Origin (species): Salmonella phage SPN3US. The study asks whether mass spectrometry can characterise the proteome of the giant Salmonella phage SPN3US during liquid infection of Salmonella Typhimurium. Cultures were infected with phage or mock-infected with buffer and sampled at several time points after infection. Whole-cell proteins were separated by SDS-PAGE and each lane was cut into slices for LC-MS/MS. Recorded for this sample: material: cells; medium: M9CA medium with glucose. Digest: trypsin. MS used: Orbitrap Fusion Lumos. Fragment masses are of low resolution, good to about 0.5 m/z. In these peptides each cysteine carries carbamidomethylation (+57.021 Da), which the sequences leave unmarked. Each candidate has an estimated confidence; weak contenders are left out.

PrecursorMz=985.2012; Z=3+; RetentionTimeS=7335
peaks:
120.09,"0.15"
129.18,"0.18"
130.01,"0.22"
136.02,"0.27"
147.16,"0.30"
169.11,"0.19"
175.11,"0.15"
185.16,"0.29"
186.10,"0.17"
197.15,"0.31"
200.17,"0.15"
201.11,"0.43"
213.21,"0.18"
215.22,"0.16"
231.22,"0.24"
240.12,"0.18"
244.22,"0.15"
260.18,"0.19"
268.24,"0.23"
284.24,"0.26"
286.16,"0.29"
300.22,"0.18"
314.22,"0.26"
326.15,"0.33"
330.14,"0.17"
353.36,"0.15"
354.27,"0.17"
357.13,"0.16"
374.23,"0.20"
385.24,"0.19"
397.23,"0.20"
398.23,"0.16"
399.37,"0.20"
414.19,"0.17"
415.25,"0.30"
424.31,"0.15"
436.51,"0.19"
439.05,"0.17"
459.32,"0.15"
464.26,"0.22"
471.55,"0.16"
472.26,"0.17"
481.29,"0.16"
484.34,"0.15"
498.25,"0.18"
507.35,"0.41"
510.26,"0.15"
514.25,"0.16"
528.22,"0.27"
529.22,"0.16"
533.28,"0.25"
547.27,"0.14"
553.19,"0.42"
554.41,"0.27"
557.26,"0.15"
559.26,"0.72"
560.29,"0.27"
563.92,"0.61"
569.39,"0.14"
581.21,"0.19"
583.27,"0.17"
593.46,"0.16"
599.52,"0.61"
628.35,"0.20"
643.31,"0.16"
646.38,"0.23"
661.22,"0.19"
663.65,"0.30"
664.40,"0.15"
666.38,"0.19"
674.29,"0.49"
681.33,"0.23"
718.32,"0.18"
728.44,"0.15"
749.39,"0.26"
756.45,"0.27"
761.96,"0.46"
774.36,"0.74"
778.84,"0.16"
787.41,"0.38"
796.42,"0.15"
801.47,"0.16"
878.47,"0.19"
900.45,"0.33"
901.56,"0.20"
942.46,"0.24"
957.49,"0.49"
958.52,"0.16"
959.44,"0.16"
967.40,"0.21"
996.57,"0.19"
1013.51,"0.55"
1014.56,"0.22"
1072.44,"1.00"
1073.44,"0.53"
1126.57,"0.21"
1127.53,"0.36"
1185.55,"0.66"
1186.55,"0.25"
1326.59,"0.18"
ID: IATFGGVQPAALAELTEVLN(+0.98)GLLDGQNLK [very strong, 98%]
Chemical formula: C132H217N33O43
Bond coverage: 19 of 28
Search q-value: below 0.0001
Measured neutral mass: 2952.582 Da
Order not shown by the fragments: I1-A2, F4-G6, P9-A10, A13-E14, L15-V18, G25-Q26
Fragment assignments: 1072.44: y(10), 774.36: b(8), 559.26: y(5), 1185.55: y(11), 563.92: b(12)++, 1013.51: b(11), 1073.44: y(10) iso1, 957.49: y(9), 674.29: y(6), 761.96: b(16)-H2O++, 507.35: b(11)++, 787.41: y(7), 900.45: y(8), 663.65: b(14)++, 147.16: y(1), 185.16: b(2), 286.16: b(3), 560.29: y(5) iso1, 1186.55: y(11) iso1, 942.46: b(10), 646.38: b(7), 130.01: y(1)-NH3, 1014.56: b(11) iso1, 1126.57: b(12), 374.23: y(3), 901.56: y(8) iso1, 260.18: y(2), 1326.59: b(14), 958.52: y(9) iso1, 593.46: y(11)++, 357.13: y(3)-NH3, 120.09: F immonium, 547.27: b(6)